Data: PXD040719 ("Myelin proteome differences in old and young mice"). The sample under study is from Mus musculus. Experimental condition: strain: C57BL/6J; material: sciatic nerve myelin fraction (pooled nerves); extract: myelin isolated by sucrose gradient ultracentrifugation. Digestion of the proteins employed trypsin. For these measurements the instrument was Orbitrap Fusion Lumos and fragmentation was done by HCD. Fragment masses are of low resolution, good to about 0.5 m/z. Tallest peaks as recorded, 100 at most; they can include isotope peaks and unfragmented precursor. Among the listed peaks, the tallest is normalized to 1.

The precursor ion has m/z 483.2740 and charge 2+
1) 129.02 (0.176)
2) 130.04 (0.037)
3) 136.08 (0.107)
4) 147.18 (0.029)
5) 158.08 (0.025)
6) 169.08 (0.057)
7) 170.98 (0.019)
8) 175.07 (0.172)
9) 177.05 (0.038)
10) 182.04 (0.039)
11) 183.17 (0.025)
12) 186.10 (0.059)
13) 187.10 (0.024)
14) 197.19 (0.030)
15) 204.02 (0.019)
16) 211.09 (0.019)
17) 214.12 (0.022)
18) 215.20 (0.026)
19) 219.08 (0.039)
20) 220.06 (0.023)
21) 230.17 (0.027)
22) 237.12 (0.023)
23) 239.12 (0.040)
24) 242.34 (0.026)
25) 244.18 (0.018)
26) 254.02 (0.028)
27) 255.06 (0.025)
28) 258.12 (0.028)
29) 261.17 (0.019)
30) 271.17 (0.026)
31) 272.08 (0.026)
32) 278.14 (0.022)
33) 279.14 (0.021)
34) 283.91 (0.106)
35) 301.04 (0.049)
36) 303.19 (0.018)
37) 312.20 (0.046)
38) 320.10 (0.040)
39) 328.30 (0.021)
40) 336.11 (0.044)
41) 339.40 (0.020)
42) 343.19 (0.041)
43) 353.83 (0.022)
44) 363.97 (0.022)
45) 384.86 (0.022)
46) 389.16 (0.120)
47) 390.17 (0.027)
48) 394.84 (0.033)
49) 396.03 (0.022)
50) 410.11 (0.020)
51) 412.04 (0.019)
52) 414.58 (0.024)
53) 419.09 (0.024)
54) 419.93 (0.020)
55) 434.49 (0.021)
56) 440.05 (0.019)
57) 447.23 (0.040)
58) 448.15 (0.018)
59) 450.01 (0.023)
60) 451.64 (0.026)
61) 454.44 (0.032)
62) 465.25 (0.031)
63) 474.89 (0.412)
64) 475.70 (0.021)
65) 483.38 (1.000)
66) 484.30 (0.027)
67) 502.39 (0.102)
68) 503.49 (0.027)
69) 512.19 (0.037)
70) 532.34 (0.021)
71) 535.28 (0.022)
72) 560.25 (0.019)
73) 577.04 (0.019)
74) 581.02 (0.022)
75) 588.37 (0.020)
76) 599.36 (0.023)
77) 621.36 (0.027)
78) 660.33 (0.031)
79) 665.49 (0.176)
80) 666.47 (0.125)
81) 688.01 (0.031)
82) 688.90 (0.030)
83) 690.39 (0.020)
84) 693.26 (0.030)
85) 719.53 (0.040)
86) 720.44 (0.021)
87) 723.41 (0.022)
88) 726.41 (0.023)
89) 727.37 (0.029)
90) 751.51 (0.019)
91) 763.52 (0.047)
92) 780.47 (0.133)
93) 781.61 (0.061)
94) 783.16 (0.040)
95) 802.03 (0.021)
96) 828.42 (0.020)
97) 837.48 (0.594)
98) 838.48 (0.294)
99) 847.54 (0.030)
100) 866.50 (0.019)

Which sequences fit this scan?
KGDYITIR
Posterior probability: 0.99

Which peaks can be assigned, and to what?
y7 (837.48), y7 M+1 (838.48), y5 (665.49), y1 (175.07), y6 (780.47), y3 (389.16), Y immonium (136.08), b3-NH3 (283.91), y4 (502.39), y6 M+1 (781.61), b2 (186.10), b2-NH3 (169.08), b3 (301.04), b4-NH3 (447.23), b6-H2O (660.33), y4 M+1 (503.49), y3 M+1 (390.17), b5-NH3 (560.25)